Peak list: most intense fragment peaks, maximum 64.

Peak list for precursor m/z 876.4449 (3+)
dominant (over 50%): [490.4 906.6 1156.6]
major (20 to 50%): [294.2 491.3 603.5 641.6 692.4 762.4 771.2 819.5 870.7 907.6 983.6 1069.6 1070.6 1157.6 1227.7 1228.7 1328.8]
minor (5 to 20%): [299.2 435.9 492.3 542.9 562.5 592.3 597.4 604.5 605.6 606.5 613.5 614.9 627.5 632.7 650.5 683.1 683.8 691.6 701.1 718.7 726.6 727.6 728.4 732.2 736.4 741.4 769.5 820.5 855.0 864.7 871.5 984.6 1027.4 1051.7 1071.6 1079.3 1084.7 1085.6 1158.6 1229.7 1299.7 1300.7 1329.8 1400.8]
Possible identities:
- KPVSNTNELTGSATASYSSELPVFK (confidence 0.99)
Modifications: none
Chemical formula: C115H183N29O41
Mass error: +0.1 ppm
Taxon: Ruminiclostridium cellulolyticum
Measured neutral mass: 2626.313 Da
Order not fixed by the main ion series: K1-T6, G11-S12, S16-Y17, S19-E20, P22-V23, F24-K25
Fragment assignments: 294.2 (y2), 435.9 (b8 2+), 490.4 (y4), 491.3 (y4 isotope), 542.9 (b10 2+), 603.5 (y5), 604.5 (y5 isotope), 614.9 (b12 2+), 627.5 (b6), 641.6 (b13-H2O 2+), 650.5 (b13 2+), 701.1 (b14 2+), 727.6 (b15-H2O 2+), 736.4 (b15 2+), 741.4 (b7), 819.5 (y7), 820.5 (y7 isotope), 906.6 (y8), 907.6 (y8 isotope), 983.6 (b9), 984.6 (b9 isotope), 1051.7 (y20 2+ or y9-H2O), 1069.6 (y9 or b21 2+), 1084.7 (b10), 1085.6 (b10 isotope), 1156.6 (y10), 1157.6 (y10 isotope), 1227.7 (y11), 1299.7 (b13), 1300.7 (b13 isotope), 1328.8 (y12), 1329.8 (y12 isotope), 1400.8 (b14)

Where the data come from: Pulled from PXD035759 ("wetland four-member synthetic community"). Experimental condition: organism: Ruminiclostridium cellulolyticum + Desulfovibrio vulgaris + Methanospirillum hungatei + Methanosaeta concilii; strain: H10 + Hildenborough + JF-1 + GP6; material: cells (quad-culture cell pellet); medium: modified VM medium with 10 g/L cellulose. The proteins were cleaved with trypsin. Instrument: LTQ Orbitrap Elite; fragmentation: HCD. MS2 resolution: low (0.5 m/z tolerance).